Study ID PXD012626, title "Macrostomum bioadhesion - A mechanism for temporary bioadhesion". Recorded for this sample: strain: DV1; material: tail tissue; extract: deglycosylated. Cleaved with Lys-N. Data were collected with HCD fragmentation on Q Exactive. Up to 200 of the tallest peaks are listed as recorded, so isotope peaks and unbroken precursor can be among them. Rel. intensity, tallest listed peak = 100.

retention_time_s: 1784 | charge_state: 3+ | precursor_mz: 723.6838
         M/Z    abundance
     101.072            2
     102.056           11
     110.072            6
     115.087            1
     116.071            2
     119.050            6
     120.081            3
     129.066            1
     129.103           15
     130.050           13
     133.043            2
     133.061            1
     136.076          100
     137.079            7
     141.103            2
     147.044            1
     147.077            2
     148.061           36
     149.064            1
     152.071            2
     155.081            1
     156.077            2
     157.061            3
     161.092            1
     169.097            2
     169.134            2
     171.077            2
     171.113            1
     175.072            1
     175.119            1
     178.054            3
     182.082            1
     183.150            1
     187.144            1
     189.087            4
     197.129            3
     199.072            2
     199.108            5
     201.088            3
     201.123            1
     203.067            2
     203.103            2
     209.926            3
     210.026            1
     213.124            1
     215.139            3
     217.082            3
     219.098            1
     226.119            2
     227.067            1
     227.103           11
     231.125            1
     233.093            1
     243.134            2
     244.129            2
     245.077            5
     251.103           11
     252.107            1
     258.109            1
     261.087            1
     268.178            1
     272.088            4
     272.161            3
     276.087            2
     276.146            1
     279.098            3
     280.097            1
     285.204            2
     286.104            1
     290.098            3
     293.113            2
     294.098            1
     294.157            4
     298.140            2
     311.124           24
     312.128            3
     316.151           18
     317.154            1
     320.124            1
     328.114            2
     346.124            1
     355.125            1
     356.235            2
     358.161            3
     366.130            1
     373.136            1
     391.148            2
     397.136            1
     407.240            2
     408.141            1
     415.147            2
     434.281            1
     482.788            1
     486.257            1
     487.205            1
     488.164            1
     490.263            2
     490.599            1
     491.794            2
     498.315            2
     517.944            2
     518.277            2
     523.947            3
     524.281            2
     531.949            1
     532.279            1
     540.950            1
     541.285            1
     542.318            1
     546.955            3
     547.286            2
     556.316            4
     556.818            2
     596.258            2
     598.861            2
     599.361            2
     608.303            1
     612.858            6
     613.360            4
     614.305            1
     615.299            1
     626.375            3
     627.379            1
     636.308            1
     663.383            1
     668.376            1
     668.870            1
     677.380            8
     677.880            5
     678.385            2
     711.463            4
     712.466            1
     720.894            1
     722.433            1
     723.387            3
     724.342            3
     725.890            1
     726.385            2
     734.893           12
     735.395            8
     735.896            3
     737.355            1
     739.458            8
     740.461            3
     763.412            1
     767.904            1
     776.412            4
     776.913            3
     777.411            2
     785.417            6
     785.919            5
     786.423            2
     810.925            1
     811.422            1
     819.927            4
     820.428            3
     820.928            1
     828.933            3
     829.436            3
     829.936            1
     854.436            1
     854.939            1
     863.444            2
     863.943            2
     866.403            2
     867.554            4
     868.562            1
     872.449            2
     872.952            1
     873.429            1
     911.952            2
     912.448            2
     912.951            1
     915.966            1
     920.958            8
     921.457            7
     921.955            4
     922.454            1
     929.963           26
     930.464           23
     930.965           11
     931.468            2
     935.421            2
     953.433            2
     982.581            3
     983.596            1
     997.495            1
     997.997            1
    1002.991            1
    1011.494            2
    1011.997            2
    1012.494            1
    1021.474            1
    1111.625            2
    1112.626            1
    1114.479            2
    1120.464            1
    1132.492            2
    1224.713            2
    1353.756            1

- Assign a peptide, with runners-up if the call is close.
  KRVNQIKDEIEDTSSDYE [confident]

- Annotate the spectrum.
  136.076 imm(Y), 148.061 y1, 929.963 b16++, 311.124 y2, 930.464 b16++ M+1, 130.050 y1-H2O, 734.893 b12++, 251.103 DY-CO internal, 930.965 b16++ M+2, 102.056 imm(E), 677.380 b11++, 735.395 b12++ M+1, 920.958 b16-H2O++, 739.458 b6, 921.457 b16-H2O++ M+1, 137.079 imm(Y) M+1, 612.858 b10++, 785.417 b13++, 677.880 b11++ M+1, 245.077 DE internal, 785.919 b13++ M+1, 921.955 b16-H2O++ M+2, 776.412 b13-H2O++, 556.316 b9++, 711.463 a6, 867.554 b7, 819.927 b14-H2O++, 272.088 SSD-H2O internal, 613.360 b10++ M+1, 189.087 TS internal, 828.933 b14++, 776.913 b13-H2O++ M+1, 217.082 DT internal, 279.098 DY internal, 982.581 b8, 626.375 b5, 735.896 b12++ M+2, 829.436 b14++ M+1, 290.098 SSD internal, 358.161 DEI internal, 215.139 EI-CO internal, 820.428 b14-H2O++ M+1, 157.061 SS-H2O internal, 740.461 b6 M+1, 312.128 y2 M+1, 203.067 SD internal, 726.385 b12-NH3++, 1011.494 b17++, 171.077 TS-H2O internal, 556.818 b9++ M+1, 1111.625 b9, 243.134 EI internal, 1011.997 b17++ M+1, 863.943 b15-NH3++, 293.113 y2-H2O, 328.114 EDT-H2O internal, 872.449 b15++, 101.072 imm(Q), 199.072 DT-H2O internal, 863.444 b15-H2O++, 491.794 b8++, 786.423 b13++ M+2, 1224.713 b10, 931.468 b16++ M+3, 678.385 b11++ M+2, 147.077 SS-CO internal, 777.411 b13-H2O++ M+2, 285.204 b2, 498.315 b4, 391.148 DTSS internal, 244.129 KD internal, 175.072 SS internal, 366.130 SDY internal, 149.064 y1 M+1, 725.890 b12-H2O++, 829.936 b14++ M+2, 1012.494 b17++ M+2, 872.952 b15++ M+1, 268.178 b2-NH3, 434.281 b7++, 408.141 y3-H2O, 252.107 DY-CO internal M+1, 227.067 DE-H2O internal, 482.788 b8-H2O++, 868.562 b7 M+1, 820.928 b14-H2O++ M+2, 486.257 IKDE internal, 487.205 DEIE internal, 712.466 a6 M+1, 161.092 TS-CO internal, 668.870 b11-NH3++, 627.379 b5 M+1, 1112.626 b9 M+1, 922.454 b16-H2O++ M+3, 668.376 b11-H2O++, 1353.756 b11, 346.124 EDT internal

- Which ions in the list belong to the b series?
  b2, b4, b5, b6, b7, b8, b9, b10, b11, b12, b13, b14, b15, b16 and b17.

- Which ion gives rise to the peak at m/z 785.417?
  m/z 785.417 is assigned as b13++, that is, the first 13 residues (KRVNQIKDEIEDT), charge 2+.

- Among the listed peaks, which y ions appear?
  y1 and y2.

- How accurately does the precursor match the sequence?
  Since the calculated m/z is 723.6817, the error works out to +2.9 ppm.